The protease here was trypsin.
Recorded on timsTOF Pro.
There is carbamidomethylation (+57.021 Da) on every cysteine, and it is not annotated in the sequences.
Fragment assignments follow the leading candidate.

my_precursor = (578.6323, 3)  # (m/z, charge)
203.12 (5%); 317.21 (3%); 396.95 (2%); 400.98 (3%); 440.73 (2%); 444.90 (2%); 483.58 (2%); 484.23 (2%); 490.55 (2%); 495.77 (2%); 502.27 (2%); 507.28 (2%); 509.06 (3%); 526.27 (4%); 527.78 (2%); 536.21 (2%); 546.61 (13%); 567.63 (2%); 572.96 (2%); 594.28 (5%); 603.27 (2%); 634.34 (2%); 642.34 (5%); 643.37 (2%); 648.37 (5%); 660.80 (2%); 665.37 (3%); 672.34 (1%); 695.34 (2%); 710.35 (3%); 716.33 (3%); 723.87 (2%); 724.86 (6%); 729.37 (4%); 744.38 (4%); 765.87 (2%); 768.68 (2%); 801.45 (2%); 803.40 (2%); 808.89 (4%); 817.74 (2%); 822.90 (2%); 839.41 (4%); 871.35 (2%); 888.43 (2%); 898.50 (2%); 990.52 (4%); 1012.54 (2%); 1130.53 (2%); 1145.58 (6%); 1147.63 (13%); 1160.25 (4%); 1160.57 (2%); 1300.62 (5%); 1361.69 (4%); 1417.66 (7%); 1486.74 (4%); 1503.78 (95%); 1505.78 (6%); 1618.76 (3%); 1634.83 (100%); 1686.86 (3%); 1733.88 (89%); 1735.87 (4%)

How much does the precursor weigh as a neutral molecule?
The m/z less the proton mass (1.00728), all multiplied by 3, is 1732.875 Da.

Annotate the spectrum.
317.21 y3
665.37 y6
990.52 y9
495.77 y9(2+)
642.34 y11(2+)
723.87 y12(2+)
1503.78 y13
1634.83 y14
1417.66 b12
765.87 b13(2+)
1486.74 y13-NH3
808.89 y14-H2O(2+)
526.27 b9-H2O(2+)
203.12 a2
572.96 prec-NH3(3+)
1733.88 prec

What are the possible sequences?
VMGYHRPVESFNIGK
Estimated confidence: very high